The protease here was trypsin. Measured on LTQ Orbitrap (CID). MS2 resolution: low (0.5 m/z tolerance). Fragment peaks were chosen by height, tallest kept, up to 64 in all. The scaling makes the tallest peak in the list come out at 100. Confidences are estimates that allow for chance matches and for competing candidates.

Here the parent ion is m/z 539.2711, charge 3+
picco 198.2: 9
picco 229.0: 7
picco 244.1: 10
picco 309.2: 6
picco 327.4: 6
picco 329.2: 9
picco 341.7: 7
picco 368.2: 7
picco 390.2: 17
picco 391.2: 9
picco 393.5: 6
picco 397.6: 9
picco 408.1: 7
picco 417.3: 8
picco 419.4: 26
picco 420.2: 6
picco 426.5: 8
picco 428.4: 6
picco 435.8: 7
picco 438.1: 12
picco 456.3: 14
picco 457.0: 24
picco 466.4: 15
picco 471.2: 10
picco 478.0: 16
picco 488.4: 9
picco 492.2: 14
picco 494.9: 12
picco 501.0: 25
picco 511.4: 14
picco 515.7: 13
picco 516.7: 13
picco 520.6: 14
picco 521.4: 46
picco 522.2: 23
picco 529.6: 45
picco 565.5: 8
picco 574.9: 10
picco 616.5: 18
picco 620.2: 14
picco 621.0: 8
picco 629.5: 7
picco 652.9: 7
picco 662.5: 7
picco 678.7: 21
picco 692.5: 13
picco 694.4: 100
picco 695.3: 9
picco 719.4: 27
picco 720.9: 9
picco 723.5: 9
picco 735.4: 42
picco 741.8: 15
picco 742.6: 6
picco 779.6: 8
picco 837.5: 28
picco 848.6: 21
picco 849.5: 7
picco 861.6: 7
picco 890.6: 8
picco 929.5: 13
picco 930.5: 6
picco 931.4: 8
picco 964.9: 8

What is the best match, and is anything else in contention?
  DLGHVEDAYQEVLK - 99%

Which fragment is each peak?
419.4 is b8++, 488.4 is y4, 501.0 is b9++, 616.5 is y5, 629.5 is b11++, 694.4 is y12++, 735.4 is b13++, 779.6 is y6, 837.5 is b8